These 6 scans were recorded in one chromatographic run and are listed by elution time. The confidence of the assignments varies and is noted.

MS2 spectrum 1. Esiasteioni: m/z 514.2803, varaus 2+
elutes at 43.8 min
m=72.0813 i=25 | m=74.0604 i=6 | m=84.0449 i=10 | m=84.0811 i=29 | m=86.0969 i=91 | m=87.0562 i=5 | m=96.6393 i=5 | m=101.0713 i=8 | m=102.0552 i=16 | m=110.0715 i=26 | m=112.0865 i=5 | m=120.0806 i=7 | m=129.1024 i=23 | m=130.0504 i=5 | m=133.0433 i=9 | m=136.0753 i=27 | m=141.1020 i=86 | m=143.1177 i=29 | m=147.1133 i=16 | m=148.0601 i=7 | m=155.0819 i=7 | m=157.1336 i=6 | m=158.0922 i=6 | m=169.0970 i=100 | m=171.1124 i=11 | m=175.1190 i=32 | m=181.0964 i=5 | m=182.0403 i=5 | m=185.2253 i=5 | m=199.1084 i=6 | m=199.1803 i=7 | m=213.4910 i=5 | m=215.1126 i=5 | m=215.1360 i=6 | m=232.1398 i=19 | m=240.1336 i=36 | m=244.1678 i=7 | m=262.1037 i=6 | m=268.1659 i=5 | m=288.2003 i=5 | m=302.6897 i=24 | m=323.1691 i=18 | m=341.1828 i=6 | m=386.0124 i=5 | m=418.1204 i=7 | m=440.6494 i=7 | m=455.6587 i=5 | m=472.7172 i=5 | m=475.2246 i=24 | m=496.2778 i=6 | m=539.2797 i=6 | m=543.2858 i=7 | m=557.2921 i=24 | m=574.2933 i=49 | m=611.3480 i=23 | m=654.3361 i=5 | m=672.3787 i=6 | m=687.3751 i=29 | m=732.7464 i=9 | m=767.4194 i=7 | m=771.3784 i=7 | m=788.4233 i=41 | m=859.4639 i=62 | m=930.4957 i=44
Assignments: [(175.12, "y1"), (232.14, "y2"), (475.22, "y4"), (574.29, "y5"), (687.38, "y6"), (788.42, "y7"), (859.46, "y8"), (930.50, "y9"), (169.10, "b2"), (240.13, "b3"), (341.18, "b4"), (158.09, "y1-NH3"), (215.11, "y2-NH3"), (323.17, "b4-H2O"), (141.10, "a2"), (72.08, "immonium V"), (74.06, "immonium T"), (84.04, "immonium E-H2O"), (86.10, "immonium L/I"), (87.06, "immonium N"), (102.06, "immonium E"), (112.09, "immonium R-NH3")]
Ranked matches:
1. PAATLVNEGR - 99%

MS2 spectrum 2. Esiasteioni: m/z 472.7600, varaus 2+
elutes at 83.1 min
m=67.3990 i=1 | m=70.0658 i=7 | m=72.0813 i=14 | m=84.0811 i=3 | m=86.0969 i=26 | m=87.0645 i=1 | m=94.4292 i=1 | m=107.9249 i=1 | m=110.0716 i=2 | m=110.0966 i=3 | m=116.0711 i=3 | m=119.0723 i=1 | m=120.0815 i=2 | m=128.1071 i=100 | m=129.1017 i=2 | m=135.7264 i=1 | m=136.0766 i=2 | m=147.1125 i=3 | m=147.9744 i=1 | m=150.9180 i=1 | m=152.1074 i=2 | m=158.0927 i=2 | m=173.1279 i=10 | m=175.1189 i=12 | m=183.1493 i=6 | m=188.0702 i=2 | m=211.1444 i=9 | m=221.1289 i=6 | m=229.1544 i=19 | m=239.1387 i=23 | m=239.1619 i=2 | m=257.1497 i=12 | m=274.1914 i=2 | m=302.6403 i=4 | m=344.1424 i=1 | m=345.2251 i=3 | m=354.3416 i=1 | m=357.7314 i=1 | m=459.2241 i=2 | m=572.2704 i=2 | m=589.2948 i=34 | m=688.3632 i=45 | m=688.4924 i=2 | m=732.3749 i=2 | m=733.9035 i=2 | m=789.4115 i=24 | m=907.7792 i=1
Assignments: [(175.12, "y1"), (274.19, "y2"), (345.23, "y3"), (589.29, "y5"), (688.36, "y6"), (789.41, "y7"), (257.15, "b2"), (158.09, "y1-NH3"), (572.27, "y5-NH3"), (239.14, "b2-H2O"), (128.11, "a1"), (229.15, "a2"), (72.08, "immonium V"), (86.10, "immonium L/I")]
Ranked matches:
1. (+42.01)-LTVDEAVR - 99%

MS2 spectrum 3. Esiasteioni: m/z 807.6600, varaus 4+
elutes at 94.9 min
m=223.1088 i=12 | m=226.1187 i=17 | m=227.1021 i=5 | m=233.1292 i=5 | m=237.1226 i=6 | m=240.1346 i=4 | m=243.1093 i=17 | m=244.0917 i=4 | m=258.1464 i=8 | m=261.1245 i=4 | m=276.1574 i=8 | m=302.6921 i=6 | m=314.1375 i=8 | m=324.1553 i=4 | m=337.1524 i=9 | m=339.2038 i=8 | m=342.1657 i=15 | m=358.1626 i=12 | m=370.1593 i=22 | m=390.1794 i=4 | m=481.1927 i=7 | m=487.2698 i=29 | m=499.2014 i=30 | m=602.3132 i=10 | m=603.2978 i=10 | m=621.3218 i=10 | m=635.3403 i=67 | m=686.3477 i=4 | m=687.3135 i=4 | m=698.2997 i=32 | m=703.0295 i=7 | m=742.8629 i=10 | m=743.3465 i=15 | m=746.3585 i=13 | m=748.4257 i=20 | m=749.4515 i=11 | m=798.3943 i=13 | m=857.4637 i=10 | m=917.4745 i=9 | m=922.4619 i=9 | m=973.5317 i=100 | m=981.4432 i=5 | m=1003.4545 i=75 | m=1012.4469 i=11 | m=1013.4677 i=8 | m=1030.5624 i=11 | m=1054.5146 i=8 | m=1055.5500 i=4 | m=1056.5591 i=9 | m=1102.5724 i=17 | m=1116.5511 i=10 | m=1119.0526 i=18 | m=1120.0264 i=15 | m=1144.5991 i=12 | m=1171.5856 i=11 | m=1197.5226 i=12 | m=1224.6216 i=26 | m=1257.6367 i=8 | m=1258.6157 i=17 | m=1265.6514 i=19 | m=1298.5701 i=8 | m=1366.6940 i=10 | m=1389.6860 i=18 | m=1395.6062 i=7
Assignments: [(276.16, "y2"), (635.34, "y5"), (748.43, "y6"), (973.53, "y8"), (487.27, "y8(2+)"), (1102.57, "y9"), (1265.65, "y10"), (1366.69, "y11"), (226.12, "b2"), (621.32, "b17(3+)"), (258.15, "y2-H2O"), (602.31, "b6-H2O"), (603.30, "b6-NH3"), (1389.69, "b13-H2O"), (922.46, "b17-H2O(2+)"), (1054.51, "b19-H2O(2+)"), (1119.05, "b20-H2O(2+)"), (227.10, "internal-EP"), (233.13, "internal-PY-CO"), (261.12, "internal-PY"), (339.20, "internal-PQL")]
Ranked matches:
1. QPAVSHPGHRPDKEPN(+0.98)LTYEPQLPYVEK - 40%
2. QPAVSHPGHRPDKEPNLTYEPQLPYVEK via the M+1 peak - 35%
3. Q(+0.98)PAVSHPGHRPDKEPNLTYEPQLPYVEK - 15%

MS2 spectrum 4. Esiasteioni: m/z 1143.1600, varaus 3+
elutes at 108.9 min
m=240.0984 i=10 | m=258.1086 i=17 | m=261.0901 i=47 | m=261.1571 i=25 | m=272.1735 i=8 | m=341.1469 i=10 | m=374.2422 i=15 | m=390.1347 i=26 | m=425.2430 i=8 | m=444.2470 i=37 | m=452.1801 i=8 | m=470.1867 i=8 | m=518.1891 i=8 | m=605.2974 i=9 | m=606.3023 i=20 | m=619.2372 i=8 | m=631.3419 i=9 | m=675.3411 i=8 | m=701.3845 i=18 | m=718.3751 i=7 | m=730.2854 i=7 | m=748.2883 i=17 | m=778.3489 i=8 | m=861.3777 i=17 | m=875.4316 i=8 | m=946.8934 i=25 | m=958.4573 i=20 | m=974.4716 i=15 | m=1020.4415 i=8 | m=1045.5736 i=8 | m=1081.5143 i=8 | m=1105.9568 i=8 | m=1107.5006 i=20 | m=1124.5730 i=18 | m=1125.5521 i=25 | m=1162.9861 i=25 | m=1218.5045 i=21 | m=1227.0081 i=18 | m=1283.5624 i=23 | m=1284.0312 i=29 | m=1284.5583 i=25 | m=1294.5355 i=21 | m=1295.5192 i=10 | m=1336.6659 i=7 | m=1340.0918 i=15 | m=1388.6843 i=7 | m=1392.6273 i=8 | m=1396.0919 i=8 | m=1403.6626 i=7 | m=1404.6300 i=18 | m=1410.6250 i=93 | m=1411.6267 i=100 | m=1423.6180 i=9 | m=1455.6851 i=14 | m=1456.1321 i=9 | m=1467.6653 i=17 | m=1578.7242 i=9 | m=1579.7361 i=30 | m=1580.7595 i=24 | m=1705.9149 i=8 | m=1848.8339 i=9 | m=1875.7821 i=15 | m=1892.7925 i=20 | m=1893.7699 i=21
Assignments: [(261.16, "y2"), (374.24, "y3"), (631.34, "y5"), (1020.44, "y8"), (1294.54, "y10"), (1892.79, "y15"), (946.89, "y15(2+)"), (1105.96, "y18(2+)"), (1162.99, "y19(2+)"), (1227.01, "y20(2+)"), (1283.56, "y21(2+)"), (1340.09, "y22(2+)"), (1404.63, "y23(2+)"), (261.09, "b2"), (390.13, "b3"), (518.19, "b4"), (619.24, "b5"), (748.29, "b6"), (861.38, "b7"), (1875.78, "y15-NH3"), (1218.50, "y20-NH3(2+)"), (1396.09, "y23-NH3(2+)"), (730.29, "b6-H2O"), (341.15, "internal-NPE"), (470.19, "internal-NPEE")]
Ranked matches:
1. MEEQTEILQNGFNPEEDKC(+57.02)NNC(+57.02)DQELNK via the M+1 peak - 90%

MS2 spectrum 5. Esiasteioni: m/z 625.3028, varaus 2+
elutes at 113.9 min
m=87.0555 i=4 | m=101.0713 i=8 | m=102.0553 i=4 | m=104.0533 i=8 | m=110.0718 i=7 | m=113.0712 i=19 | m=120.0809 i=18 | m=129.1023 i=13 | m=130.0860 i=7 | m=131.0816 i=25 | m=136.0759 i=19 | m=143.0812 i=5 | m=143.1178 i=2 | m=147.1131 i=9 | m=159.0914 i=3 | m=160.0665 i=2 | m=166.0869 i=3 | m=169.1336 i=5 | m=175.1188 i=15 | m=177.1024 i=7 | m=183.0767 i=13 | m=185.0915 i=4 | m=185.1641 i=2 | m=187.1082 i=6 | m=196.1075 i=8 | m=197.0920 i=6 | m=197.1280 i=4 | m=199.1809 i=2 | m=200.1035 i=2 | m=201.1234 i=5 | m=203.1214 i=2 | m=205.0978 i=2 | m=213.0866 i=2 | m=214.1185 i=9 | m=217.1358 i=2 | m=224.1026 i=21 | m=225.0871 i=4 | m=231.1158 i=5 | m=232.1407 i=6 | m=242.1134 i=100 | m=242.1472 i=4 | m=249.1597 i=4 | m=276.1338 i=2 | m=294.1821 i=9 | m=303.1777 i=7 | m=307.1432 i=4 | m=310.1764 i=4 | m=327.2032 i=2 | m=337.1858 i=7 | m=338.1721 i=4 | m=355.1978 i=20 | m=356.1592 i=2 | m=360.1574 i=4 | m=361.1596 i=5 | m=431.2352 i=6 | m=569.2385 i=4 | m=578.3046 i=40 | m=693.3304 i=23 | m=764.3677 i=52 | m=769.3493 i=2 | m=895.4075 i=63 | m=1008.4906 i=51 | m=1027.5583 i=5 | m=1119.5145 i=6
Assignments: [(175.12, "y1"), (232.14, "y2"), (303.18, "y3"), (431.24, "y4"), (578.30, "y5"), (693.33, "y6"), (764.37, "y7"), (895.41, "y8"), (1008.49, "y9"), (242.11, "b2"), (355.20, "b3"), (1119.51, "y10-NH3"), (224.10, "b2-H2O"), (225.09, "b2-NH3"), (337.19, "b3-H2O"), (338.17, "b3-NH3"), (214.12, "a2"), (327.20, "a3"), (200.10, "internal-QA"), (276.13, "internal-FQ"), (101.07, "immonium Q"), (104.05, "immonium M"), (120.08, "immonium F")]
Ranked matches:
1. (+42.01)-AQLMADFQAGR - 99%

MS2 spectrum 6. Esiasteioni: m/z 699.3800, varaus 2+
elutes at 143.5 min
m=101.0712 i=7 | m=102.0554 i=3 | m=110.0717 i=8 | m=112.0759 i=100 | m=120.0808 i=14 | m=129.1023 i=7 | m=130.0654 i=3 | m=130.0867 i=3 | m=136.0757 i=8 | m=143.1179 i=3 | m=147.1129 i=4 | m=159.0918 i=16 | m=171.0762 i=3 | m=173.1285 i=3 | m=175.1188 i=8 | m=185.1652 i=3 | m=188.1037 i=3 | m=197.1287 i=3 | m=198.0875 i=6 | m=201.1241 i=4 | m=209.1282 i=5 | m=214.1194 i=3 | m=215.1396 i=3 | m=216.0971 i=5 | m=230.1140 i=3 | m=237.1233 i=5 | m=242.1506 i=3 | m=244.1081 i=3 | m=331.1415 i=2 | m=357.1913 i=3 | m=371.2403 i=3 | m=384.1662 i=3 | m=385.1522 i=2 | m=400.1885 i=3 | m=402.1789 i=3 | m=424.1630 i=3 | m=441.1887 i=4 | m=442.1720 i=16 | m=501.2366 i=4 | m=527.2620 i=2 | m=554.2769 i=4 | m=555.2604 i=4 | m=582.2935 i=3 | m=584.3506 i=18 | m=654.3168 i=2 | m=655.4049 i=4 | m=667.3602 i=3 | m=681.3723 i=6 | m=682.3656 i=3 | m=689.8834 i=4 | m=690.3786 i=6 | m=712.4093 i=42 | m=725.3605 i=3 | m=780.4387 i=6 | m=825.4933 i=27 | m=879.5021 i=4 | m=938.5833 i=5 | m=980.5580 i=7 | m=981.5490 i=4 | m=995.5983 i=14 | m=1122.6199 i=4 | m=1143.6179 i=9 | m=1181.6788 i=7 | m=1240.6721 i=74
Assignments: [(175.12, "y1"), (584.35, "y5"), (712.41, "y7"), (825.49, "y8"), (938.58, "y9"), (995.60, "y10"), (1181.68, "y11"), (216.10, "b2"), (402.18, "b3"), (357.19, "y3-NH3"), (198.09, "b2-H2O"), (384.17, "b3-H2O"), (385.15, "b3-NH3"), (441.19, "b4-H2O"), (442.17, "b4-NH3"), (554.28, "b5-H2O"), (555.26, "b5-NH3"), (667.36, "b6-H2O"), (725.36, "b7-NH3"), (101.07, "a1"), (188.10, "a2"), (689.88, "precursor-H2O(2+)"), (690.38, "precursor-NH3(2+)"), (242.15, "internal-LGA"), (331.14, "internal-SWG"), (159.09, "immonium W")]
Ranked matches:
1. QSWGLLGAPIQAR via the M+1 peak - 90%

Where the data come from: Origin (species): Homo sapiens. Recorded for this sample: strain: OVISE; material: cultured cells; genotype: ARID1A mutant with tet-inducible wild-type ARID1A; treatment: doxycycline (ARID1A induction); dose: 1 µg/ml; time: 96 h; medium: RPMI 1640 with 10% fetal calf serum. Digestion of the proteins employed trypsin. Peptide fragmentation: HCD.